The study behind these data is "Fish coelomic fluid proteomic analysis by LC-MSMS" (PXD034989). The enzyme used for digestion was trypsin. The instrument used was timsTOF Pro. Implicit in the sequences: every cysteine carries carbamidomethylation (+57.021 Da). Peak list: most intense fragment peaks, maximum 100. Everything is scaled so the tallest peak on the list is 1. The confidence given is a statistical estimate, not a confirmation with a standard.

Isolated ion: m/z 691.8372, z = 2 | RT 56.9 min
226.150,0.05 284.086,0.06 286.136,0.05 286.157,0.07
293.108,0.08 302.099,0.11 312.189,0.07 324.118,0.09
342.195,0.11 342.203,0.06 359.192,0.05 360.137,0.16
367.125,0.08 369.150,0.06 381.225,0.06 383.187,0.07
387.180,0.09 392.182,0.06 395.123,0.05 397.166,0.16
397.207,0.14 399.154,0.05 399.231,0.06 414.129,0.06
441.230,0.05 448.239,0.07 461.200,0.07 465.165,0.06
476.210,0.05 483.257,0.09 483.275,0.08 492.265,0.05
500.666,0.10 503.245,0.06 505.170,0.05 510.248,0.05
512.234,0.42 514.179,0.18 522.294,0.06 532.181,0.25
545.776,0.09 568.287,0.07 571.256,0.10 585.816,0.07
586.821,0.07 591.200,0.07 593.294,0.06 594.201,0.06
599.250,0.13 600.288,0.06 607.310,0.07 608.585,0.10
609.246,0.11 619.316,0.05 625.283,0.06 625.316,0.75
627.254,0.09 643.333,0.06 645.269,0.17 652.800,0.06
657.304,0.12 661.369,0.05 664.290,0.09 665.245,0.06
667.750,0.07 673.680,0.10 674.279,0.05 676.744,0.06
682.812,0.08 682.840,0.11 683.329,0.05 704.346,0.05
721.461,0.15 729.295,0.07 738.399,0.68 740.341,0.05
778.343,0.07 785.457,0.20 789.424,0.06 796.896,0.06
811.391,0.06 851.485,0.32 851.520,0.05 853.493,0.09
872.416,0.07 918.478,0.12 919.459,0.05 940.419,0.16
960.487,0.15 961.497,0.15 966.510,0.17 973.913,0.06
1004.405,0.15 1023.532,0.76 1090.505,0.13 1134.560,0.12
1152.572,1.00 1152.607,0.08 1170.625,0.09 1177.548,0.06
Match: TEEGDILLDYSK 99%
Modifications: none
Calculated monoisotopic mass: 1381.6613 Da
Precursor error: -1.0 ppm
Cleavages seen: 8 of 11
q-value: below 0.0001
Neutral mass: 1381.660 Da
Order taken from the database: T1-E2, Y10-K12
Matched peaks: 284.086 = EGD-H2O internal | 286.136 = GDI internal | 302.099 = EGD internal | 342.203 = DIL internal | 360.137 = b3 | 392.182 = LDY internal | 397.207 = y3 | 399.154 = b4-H2O | 512.234 = y4 | 514.179 = b5-H2O | 532.181 = b5 | 607.310 = y5-H2O | 625.316 = y5 | 627.254 = b6-H2O | 645.269 = b6 | 683.329 = precursor-NH3^2+ | 738.399 = y6 | 740.341 = b7-H2O | 851.485 = y7 | 966.510 = y8 | 1023.532 = y9 | 1134.560 = y10-H2O | 1152.572 = y10